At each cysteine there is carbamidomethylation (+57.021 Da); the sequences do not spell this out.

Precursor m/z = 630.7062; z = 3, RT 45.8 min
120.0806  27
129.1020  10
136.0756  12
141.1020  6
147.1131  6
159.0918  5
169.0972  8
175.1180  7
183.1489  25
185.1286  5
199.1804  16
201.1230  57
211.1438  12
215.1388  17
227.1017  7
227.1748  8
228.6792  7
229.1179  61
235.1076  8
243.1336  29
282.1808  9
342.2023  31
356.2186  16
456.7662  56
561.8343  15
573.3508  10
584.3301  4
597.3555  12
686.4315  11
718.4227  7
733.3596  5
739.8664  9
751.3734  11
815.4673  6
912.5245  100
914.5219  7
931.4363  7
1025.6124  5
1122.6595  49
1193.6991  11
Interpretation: DLLIEIAPIPEIGVNKR (confidence 0.50); DLLIEIAPLPEIGVNKR (confidence 0.50)
The I/L forms fit the peaks equally well.
Measured neutral mass: 1889.097 Da
Fragment ions (best match): internal AP-CO (141.1020), internal AP (169.0972), y1 (175.1180), internal PI-CO (183.1489), internal IA (185.1286), internal LL-CO (199.1804), a2 (201.1230), internal PI (211.1438), internal IE-CO (215.1388), internal PE (227.1017), internal LL (227.1748), b2 (229.1179), internal IE (243.1336), internal IAP (282.1808), b3 (342.2023), internal LIE (356.2186), y8++ (456.7662), y10++ (561.8343), y5 (573.3508), b5 (584.3301), y11++ (597.3555), y6 (686.4315), y13++ (718.4227), y7 (815.4673), y8 (912.5245), y9 (1025.6124), y10 (1122.6595), y11 (1193.6991)

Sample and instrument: The protein sample was treated with trypsin for digestion. Fragmentation by HCD; spectra measured on Q Exactive HF.